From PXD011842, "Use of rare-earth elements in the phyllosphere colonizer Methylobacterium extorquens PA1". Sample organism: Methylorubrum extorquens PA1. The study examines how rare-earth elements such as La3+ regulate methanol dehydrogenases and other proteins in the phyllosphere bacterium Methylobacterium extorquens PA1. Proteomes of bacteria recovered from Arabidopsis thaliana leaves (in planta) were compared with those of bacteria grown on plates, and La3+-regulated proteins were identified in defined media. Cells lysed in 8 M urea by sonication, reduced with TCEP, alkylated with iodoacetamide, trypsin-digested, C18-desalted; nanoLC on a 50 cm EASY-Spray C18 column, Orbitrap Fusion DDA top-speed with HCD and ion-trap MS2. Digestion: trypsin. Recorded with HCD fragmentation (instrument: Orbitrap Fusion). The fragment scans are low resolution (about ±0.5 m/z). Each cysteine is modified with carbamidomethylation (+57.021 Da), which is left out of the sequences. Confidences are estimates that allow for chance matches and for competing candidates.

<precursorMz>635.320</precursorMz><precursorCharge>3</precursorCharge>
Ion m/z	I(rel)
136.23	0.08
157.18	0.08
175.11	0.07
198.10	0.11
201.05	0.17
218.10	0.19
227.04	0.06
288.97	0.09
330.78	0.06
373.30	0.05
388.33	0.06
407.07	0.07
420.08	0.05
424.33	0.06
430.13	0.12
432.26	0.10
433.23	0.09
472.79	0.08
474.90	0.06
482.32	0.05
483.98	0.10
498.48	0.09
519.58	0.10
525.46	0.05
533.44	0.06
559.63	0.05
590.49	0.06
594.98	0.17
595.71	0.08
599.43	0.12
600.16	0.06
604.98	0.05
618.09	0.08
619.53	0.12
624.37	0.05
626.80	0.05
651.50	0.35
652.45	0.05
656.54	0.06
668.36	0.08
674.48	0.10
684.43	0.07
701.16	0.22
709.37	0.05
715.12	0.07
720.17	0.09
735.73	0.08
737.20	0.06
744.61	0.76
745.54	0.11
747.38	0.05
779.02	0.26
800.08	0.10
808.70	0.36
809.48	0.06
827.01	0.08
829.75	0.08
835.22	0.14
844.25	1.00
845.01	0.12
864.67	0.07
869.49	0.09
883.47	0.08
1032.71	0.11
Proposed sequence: GCAQSVLRPDFNEAAIR
Chance of being right: 99%
Formula: C80H130N26O26S | Monoisotopic mass: 1902.9370 Da | Explained intensity: 44% | Backbone bonds with an ion: 9 of 16 | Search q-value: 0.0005 | Neutral mass: 1902.938 Da | Order taken from the database: G1-C2, P9-E13, A14-I16
Ion assignments: 844.25: y15++ | 744.61: y13++ | 808.70: y14++ or b15++ | 651.50: y11++ | 701.16: y12++ | 218.10: b2 | 594.98: y10++ | 430.13: y4 | 1032.71: y9 | 288.97: b3 | 175.11: y1